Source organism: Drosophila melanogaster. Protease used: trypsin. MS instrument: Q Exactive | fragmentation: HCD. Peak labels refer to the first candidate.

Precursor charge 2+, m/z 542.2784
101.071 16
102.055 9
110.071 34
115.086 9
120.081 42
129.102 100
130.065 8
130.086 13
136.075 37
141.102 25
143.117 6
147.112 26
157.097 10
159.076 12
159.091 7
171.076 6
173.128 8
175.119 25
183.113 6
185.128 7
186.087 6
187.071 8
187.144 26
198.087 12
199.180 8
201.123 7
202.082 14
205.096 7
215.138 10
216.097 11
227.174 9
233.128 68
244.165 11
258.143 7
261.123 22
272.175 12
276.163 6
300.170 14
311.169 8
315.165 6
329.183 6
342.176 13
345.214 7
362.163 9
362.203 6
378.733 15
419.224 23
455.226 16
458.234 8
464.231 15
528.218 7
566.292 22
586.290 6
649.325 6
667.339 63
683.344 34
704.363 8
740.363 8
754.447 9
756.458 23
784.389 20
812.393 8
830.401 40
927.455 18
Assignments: 175.12: y1+ +R, 458.23: y4+ +GPE, 586.29: y5+ +Q, 342.18: y6++ +P, 784.39: y7+ +T, 300.17: b2+ +IW, 683.34: b6+, 272.18: a2+, 101.07: Q immonium, 102.06: E immonium, 159.09: W immonium
Proposed sequence: IWTPQGPER, fairly high
Modified residues: none
Matched intensity: 15%
Bonds covered: 6 of 8
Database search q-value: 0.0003
Protein match: Uncharacterized protein, isoform A (Dmel\CG8001, Q9W091)
Protein's organism: Drosophila melanogaster
Measured neutral mass: 1082.542 Da
Order taken from the database: I1-W2, P7-E8